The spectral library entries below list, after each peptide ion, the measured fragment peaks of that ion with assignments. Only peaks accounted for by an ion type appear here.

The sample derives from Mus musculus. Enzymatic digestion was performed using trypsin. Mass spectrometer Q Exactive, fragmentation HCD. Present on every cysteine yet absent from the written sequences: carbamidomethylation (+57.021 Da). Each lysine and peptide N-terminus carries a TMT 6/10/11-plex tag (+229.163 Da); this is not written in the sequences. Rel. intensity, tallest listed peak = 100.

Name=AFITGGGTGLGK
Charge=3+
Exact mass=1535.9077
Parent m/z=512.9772
MZ:433.297, h:100, ion:y2
MZ:448.276, h:43, ion:b2
MZ:561.360, h:34, ion:b3
MZ:230.170, h:26, ion:tag ion
MZ:603.403, h:20, ion:y4
MZ:662.408, h:19, ion:b4
MZ:301.207, h:16, ion:b1
MZ:546.381, h:15, ion:y3
MZ:376.276, h:15, ion:y1
MZ:833.472, h:13, ion:b7
MZ:776.451, h:11, ion:b6
MZ:719.429, h:10, ion:b5
MZ:143.118, h:9, ion:int. GL-CO
MZ:198.087, h:9, ion:int. TGG-H2O
MZ:533.365, h:8, ion:a3
MZ:141.066, h:7, ion:int. TG-H2O
MZ:991.541, h:7, ion:b9
MZ:159.077, h:6, ion:int. TG
MZ:420.281, h:6, ion:a2
MZ:120.081, h:5, ion:imm. F
MZ:216.098, h:4, ion:int. TGG
MZ:644.398, h:4, ion:b4-H2O
MZ:115.051, h:4, ion:int. GG
MZ:934.519, h:4, ion:b8
MZ:273.212, h:3, ion:a1
MZ:172.072, h:3, ion:int. GGG
MZ:701.419, h:3, ion:b5-H2O
MZ:973.531, h:2, ion:b9-H2O
MZ:273.119, h:2, ion:int. TGGG
MZ:171.113, h:2, ion:int. GL
MZ:805.478, h:2, ion:a7
MZ:906.525, h:2, ion:a8
MZ:748.456, h:2, ion:a6
MZ:634.413, h:2, ion:a4
MZ:857.504, h:1, ion:y8-H2O
MZ:372.235, h:1, ion:y6-H2O^2
MZ:704.452, h:1, ion:y5
//
How sure: 99%